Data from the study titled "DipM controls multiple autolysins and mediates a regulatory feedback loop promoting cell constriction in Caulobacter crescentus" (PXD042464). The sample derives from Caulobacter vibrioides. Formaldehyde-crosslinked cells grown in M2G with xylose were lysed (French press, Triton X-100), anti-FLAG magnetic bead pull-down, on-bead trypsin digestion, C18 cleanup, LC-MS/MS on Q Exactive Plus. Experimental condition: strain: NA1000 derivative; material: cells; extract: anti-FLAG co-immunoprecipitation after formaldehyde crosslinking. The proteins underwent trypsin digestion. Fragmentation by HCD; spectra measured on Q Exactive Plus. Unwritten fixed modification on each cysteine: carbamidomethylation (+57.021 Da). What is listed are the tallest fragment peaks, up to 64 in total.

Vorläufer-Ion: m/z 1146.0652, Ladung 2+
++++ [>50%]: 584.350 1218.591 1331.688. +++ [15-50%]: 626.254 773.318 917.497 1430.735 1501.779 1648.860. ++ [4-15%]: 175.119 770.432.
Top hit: QASQNNFAVIGEDFWPQALR
Estimated confidence: strong
Also possible: none close
Molecular formula: C103H151N29O31; Precursor error: +1.2 ppm; Share of listed intensity explained: 100%; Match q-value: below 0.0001; Protein's organism: Caulobacter vibrioides; Observed mass: 2290.116 Da; Stretches of unproven order: Q1-N6, G11-D13, P16-L19
Labelled peaks:
* 175.119 = y_1
* 584.350 = y_5
* 626.254 = b_6-17
* 770.432 = y_6
* 773.318 = b_7-17
* 917.497 = y_7
* 1218.591 = y_10
* 1331.688 = y_11
* 1430.735 = y_12
* 1501.779 = y_13
* 1648.860 = y_14